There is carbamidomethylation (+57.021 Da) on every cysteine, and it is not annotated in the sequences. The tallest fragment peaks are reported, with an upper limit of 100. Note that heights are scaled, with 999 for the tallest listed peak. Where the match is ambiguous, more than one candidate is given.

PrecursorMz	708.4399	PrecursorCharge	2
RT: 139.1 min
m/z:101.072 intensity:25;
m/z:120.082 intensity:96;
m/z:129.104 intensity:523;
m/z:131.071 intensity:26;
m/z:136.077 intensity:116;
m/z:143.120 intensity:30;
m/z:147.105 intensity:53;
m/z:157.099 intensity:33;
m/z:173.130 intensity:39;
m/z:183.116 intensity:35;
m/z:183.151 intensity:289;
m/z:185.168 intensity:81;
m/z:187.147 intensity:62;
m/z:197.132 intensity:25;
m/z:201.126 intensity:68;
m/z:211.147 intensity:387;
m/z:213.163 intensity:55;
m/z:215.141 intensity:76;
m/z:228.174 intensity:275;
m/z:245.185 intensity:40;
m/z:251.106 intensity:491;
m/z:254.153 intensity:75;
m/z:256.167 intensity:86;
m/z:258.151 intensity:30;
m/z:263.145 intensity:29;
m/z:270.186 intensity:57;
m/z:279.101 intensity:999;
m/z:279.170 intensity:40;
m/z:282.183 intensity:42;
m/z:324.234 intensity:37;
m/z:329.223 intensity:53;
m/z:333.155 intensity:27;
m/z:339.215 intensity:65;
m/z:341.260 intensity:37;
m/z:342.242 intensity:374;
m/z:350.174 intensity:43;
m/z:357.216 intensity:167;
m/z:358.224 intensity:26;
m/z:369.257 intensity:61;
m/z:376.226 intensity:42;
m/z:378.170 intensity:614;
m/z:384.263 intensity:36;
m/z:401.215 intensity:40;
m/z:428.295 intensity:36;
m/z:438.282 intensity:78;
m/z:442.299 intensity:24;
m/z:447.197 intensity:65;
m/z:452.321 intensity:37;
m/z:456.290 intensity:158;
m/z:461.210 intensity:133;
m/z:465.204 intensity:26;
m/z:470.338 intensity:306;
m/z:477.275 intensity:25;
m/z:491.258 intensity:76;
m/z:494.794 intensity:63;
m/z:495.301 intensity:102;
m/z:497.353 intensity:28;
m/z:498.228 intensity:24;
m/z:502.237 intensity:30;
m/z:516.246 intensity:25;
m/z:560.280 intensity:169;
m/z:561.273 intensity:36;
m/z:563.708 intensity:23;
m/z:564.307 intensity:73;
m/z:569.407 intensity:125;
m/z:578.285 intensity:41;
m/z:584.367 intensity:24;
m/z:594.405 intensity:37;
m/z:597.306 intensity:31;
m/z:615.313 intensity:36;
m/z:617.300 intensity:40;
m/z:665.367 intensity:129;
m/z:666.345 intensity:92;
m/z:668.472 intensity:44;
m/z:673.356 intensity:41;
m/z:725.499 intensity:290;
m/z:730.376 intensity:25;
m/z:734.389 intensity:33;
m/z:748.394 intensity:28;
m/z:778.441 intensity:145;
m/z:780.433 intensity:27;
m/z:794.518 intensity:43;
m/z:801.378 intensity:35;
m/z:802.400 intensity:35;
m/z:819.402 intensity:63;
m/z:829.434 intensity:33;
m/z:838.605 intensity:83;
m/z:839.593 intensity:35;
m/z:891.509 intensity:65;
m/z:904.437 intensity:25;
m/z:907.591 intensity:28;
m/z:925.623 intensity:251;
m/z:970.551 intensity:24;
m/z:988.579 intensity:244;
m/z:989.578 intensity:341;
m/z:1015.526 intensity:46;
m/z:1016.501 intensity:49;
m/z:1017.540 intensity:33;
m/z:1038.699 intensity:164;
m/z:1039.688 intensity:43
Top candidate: DYVISLGVVKPLL
P(correct): 0.99
PTMs: none | Molecular formula: C68H114N14O18 | Precursor mass error: +15.3 ppm | Cleavages seen: 10 of 12 | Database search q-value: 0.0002 | Cleavage: one end was not made by the enzyme
Matched peaks: 129.10 (internal GV-CO) | 136.08 (imm(Y)) | 157.10 (internal GV) | 173.13 (internal IS-CO) | 183.12 (internal IS-H2O) | 183.15 (internal PL-CO) | 185.17 (internal VI-CO) | 201.13 (internal IS) | 211.15 (internal PL) | 213.16 (internal VI) | 228.17 (internal VK) | 245.19 (y2) | 251.11 (a2) | 256.17 (internal GVV) | 270.19 (internal LGV) | 279.10 (b2) | 324.23 (y3-H2O) | 342.24 (y3) | 350.17 (a3) | 357.22 (internal SLGV) | 376.23 (internal YVI) | 378.17 (b3) | 384.26 (internal GVVK) | 470.34 (y4) | 491.26 (b4) | 560.28 (b5-H2O) | 569.41 (y5) | 578.29 (b5) | 668.47 (y6) | 673.36 (b6-H2O) | 725.50 (y7) | 730.38 (b7-H2O) | 748.39 (b7) | 925.62 (y9) | 1038.70 (y10)

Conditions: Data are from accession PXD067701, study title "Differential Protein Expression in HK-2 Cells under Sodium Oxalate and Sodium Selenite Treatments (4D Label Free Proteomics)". organism=Homo sapiens. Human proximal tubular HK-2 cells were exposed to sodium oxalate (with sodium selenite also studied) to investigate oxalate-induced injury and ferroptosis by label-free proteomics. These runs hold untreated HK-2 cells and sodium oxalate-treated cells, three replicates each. Conditions of this sample: strain: HK-2; material: cells; treatment: sodium oxalate. Digestion of the proteins employed trypsin. The peptide ions were fragmented by HCD; the mass spectrometer was Q Exactive.